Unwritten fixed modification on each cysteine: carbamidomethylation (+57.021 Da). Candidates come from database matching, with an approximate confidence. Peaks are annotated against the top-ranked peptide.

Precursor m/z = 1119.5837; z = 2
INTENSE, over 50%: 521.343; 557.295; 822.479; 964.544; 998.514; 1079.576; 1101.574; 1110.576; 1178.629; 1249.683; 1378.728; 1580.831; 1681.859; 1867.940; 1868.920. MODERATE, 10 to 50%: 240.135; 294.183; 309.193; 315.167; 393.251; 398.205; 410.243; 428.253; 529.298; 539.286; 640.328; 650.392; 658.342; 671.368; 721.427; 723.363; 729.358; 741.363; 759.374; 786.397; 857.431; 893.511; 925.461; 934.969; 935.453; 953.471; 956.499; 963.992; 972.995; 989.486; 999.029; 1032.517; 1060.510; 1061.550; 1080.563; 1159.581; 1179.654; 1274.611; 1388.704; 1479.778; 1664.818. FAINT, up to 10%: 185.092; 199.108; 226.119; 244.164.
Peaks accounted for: 294.18 (y2); 393.25 (y3); 521.34 (y4); 650.39 (y5); 721.43 (y6); 822.48 (y7); 893.51 (y8); 964.54 (y9); 1079.58 (y10); 1178.63 (y11); 1249.68 (y12); 1378.73 (y13); 1479.78 (y14); 1580.83 (y15); 1681.86 (y16); 1867.94 (y18); 998.51 (y19^2+); 428.25 (b4); 557.30 (b5); 658.34 (b6); 989.49 (b9); 1060.51 (b10); 1159.58 (b11); 1274.61 (b12); 973.00 (b19^2+); 1061.55 (y10-H2O); 1664.82 (y16-NH3); 925.46 (y18-H2O^2+); 410.24 (b4-H2O); 539.29 (b5-H2O); 640.33 (b6-H2O); 963.99 (b19-H2O^2+); 529.30 (a5); 1032.52 (a10); 1110.58 (prec-H2O^2+); 315.17 (KGE internal)
Proposed peptide: (+27.99)-TLKGETTTEAVDAATAEKVFK (prob. 0.90)
Mods: formylation on the N-terminus
Mass error: +4.5 ppm
Share of listed intensity explained: 76%
Bonds covered: 18 of 20
Precursor neutral mass: 2237.153 Da
Order not fixed by the main ion series: T1-L2, F20-K21

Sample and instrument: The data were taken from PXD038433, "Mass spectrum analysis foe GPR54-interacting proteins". The sample was sourced from Mus musculus. Sample details: strain: RAW264.7; material: macrophage cell line whole-cell lysate; time: 20 minutes; extract: anti-Gpr54 immunoprecipitation, on-bead tryptic digest. Digestion protease: trypsin. The peptide ions were fragmented by HCD; the mass spectrometer was Q Exactive.